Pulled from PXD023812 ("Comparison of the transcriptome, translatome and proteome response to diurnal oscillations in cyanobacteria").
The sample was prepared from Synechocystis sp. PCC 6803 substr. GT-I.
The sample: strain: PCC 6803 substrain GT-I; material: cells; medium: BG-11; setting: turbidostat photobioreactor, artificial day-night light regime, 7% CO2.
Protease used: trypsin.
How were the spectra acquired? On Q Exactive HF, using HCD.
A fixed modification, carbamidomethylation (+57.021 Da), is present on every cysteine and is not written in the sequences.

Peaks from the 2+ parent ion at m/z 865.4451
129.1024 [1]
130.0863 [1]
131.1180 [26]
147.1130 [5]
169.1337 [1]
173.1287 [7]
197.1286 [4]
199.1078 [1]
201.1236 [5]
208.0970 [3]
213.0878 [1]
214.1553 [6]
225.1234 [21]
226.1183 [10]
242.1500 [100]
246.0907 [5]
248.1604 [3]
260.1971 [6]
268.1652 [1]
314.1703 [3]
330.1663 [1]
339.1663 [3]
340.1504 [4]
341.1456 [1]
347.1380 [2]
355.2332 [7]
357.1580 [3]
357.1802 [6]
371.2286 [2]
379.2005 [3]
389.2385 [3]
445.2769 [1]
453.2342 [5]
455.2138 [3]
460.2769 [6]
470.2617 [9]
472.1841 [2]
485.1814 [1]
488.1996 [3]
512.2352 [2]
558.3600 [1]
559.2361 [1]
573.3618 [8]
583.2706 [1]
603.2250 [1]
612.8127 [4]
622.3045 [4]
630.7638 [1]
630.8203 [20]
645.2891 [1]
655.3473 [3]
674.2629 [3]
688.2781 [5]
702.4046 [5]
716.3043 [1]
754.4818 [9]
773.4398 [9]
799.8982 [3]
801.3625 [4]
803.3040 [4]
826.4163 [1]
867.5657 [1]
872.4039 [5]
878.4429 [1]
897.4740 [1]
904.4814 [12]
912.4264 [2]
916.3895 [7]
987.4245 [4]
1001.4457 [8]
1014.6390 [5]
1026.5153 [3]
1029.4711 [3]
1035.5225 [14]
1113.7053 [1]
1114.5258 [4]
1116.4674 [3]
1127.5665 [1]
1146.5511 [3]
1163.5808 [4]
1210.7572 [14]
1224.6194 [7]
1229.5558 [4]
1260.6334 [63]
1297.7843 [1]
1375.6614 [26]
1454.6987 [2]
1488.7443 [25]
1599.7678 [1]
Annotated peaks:
147.1130  y1 +K
260.1971  y2 +I
389.2385  y3 +E
460.2769  y4 +A
573.3618  y5 +L
702.4046  y6 +E
773.4398  y7 +A
904.4814  y8 +M
1035.5225  y9 +M
1163.5808  y10 +Q
1260.6334  y11 +P
630.8203  y11++
1375.6614  y12 +D
1488.7443  y13 +I
242.1500  b2 +LQ
355.2332  b3 +I
470.2617  b4 +D
826.4163  b7 +PQM
129.1024  y1-H2O
130.0863  y1-NH3
371.2286  y3-H2O
1146.5511  y10-NH3
622.3045  y11-NH3++
1599.7678  y14-NH3
799.8982  y14-H2O++
225.1234  b2-NH3
453.2342  b4-NH3
214.1553  a2
213.0878  DP internal
226.1183  PQ internal
314.1703  AEL internal
341.1456  DPQ internal
357.1580  PQM internal
357.1802  QID internal
472.1841  DPQM internal
488.1996  PQMM internal
559.2361  PQMMA internal
688.2781  PQMMAE internal
Top candidate: LQIDPQMMAELAEIK, probability 99%
Mods: none
Elemental formula: C75H128N18O24S2
Mass error: -2.0 ppm
Matched intensity: 68%
Source protein: Signal recognition particle protein (ffh, P74214)
Residues: 194-208
Species: Synechocystis sp.
Residues whose order the peaks leave open: L1-Q2